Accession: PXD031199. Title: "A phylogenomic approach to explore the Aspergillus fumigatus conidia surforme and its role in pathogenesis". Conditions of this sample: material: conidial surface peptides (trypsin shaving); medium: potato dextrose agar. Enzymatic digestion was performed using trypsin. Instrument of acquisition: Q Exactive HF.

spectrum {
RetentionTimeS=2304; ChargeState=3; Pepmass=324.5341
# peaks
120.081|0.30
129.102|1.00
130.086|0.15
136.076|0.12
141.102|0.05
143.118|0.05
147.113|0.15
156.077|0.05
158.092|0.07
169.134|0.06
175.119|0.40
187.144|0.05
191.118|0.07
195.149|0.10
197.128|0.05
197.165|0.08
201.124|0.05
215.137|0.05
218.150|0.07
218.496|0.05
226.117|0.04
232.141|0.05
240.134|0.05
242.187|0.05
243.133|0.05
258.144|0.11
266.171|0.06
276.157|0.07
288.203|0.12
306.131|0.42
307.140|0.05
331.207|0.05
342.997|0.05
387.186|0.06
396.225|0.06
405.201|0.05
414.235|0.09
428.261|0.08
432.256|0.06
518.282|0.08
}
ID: unidentified
Neutral mass: 970.580 Da